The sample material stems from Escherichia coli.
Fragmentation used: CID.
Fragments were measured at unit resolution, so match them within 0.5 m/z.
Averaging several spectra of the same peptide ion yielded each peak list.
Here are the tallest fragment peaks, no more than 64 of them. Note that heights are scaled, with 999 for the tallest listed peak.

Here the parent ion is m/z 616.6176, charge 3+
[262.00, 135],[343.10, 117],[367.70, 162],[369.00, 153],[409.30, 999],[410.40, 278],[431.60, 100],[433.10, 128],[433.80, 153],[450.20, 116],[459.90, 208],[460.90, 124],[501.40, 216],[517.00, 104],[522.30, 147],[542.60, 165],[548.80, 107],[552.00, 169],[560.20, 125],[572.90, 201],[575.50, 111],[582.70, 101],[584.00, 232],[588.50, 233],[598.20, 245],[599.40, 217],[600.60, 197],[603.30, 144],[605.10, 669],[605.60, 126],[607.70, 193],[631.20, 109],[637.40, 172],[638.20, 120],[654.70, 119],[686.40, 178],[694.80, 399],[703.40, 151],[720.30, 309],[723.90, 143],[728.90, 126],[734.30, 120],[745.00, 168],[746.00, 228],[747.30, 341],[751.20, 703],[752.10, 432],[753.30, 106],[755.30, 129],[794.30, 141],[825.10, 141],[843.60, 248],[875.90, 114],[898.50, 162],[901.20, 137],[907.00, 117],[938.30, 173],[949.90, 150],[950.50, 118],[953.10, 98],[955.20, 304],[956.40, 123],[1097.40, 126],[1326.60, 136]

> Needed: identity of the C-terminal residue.
Arginine (R).

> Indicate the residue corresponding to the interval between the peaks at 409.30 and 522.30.
They sit 113.00 apart, and that matches leucine or isoleucine (L/I) (residue mass 113.08).

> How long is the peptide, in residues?
The peptide has 16 residues.

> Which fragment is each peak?
y2: 262.00
y3: 409.30
y4: 522.30
y6: 751.20
y8: 955.20
y9^2: 552.00
y12^2: 694.80
b4: 459.90
b5: 517.00
b6: 631.20
b7: 746.00
b10: 1097.40
b13^2: 720.30
b12-H2O^2: 654.70
y3+i: 410.40
y6+i: 752.10

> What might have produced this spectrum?
* ISC[Carbamidomethyl]VGNDFGFNDIFSR, probability 0.99

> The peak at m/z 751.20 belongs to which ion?
At m/z 751.20: y6, corresponding to the last 6 residues (NDIFSR), charge 1+.

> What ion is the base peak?
You are looking at y3 at m/z 409.30, which corresponds to the last 3 residues (FSR), charge 1+.

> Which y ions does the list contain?
y2, y3, y4, y6, y8, y9 and y12.